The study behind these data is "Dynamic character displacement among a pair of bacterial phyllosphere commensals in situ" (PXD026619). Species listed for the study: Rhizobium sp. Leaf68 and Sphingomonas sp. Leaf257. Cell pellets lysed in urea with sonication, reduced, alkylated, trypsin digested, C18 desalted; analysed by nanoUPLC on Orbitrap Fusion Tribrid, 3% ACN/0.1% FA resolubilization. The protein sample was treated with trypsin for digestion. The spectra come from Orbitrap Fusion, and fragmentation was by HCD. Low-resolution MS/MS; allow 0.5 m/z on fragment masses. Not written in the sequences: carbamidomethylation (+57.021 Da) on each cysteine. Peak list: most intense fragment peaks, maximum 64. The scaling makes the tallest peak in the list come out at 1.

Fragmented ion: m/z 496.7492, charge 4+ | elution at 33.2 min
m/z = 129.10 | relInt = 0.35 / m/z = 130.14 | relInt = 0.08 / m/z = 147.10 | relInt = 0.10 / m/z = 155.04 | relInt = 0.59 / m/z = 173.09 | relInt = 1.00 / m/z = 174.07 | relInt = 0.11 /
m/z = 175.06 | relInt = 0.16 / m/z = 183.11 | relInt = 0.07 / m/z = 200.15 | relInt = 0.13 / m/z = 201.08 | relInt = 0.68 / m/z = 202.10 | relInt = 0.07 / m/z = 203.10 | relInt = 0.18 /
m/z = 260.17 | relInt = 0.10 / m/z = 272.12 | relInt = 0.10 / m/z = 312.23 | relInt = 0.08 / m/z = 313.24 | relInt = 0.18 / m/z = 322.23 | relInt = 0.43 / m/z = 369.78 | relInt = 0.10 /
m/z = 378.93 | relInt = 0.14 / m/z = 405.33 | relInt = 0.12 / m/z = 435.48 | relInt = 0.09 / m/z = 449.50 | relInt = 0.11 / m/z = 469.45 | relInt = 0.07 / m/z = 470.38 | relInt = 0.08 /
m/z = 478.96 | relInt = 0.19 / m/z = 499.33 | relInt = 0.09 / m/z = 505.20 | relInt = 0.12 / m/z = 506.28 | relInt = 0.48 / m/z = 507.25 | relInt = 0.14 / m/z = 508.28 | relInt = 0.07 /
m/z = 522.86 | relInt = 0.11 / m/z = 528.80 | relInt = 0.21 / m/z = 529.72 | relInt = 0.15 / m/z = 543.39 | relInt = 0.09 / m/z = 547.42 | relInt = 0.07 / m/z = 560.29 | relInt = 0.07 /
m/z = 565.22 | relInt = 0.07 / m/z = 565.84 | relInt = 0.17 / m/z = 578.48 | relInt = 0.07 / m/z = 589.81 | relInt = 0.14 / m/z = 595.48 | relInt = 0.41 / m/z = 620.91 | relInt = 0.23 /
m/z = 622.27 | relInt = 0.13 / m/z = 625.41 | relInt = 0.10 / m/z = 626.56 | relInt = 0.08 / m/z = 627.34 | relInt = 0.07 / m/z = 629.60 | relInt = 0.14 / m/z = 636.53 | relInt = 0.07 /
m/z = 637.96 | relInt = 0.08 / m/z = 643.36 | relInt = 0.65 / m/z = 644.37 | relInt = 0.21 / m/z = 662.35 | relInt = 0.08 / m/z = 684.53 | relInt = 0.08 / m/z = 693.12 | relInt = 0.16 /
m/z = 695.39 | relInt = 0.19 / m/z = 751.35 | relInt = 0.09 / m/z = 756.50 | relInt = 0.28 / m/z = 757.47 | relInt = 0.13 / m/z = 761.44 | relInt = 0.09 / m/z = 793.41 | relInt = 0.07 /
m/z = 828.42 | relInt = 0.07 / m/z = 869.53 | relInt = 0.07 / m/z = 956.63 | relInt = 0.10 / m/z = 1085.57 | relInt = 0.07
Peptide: AEAEAKNNAESLIHTTER
Confidence: confident
Close rivals: nothing close
Theoretical neutral mass: 1982.9657 Da
Mass error: +1.0 ppm
Share of listed intensity explained: 59%
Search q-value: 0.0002
Protein: Chaperone protein DnaK (dnaK, A0A7Y7QSV5)
Position in protein: 526-543
Order taken from the database: A1-E2, T16-E17
Labelled peaks: a2 (173.09) | y1 (175.06) | b2-H2O (183.11) | b2 (201.08) | y3^2 (203.10) | b3 (272.12) | y5^2 (322.23) | y6^2 (378.93) | y3 (405.33) | y7^2 (435.48) | y8^2 (478.96) | y13^3 (505.20) | y4 (506.28) | y4 iso1 (507.25) | y14^3 (528.80) | y9^2 (543.39) | y16^3 (595.48) | y5-H2O (625.41) | y5 (643.36) | y5 iso1 (644.37) | b13-H2O^2 (662.35) | y12^2 (693.12) | y6 (756.50) | y6 iso1 (757.47) | b8 (828.42) | y7 (869.53) | y8 (956.63) | y9 (1085.57)